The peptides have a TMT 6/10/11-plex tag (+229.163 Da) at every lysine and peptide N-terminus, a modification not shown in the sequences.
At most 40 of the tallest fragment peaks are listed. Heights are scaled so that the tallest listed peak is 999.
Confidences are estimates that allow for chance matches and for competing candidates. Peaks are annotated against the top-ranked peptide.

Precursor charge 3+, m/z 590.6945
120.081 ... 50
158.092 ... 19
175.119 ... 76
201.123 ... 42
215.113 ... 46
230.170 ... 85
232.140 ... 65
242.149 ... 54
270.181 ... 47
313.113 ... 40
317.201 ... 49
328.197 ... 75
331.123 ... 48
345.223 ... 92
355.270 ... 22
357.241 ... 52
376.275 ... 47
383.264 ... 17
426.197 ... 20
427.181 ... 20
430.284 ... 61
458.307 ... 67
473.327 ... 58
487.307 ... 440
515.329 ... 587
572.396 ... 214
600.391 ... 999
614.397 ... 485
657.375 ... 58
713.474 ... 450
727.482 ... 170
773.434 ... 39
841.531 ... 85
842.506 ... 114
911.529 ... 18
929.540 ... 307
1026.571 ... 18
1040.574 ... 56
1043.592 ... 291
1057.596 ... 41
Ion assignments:
b(4)	600.391
y(5)	515.329
y(6)	614.397
b(5)	713.474
b(3)	487.307
y(9)	929.540
b(8)	1043.592
a(4)	572.396
y(7)	727.482
y(8)	842.506
y(3)	345.223
b(6)	841.531
cleaved tag	230.170
y(1)	175.119
y(3)-NH3	328.197
y(4)	458.307
y(2)	232.140
b(2)	430.284
y(10)-NH3	1040.574
int LQ	242.149
b(1)	317.201
int QSD	331.123
int IVG	270.181
y(2)-NH3	215.113
y(10)	1057.596
int QSD-H2O	313.113
y(1)-NH3	158.092
b(8)-NH3	1026.571
int IVGL	383.264
Suggested sequence: SLGLLQSDIVGLIGR (low) or SLGLLQSDIVGIIGR (low)
Leucine and isoleucine cannot be told apart here.
Neutral mass: 1769.062 Da

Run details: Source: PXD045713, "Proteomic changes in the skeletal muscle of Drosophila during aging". Source species: Drosophila melanogaster. Protease: trypsin. Instrument: Orbitrap Fusion, HCD.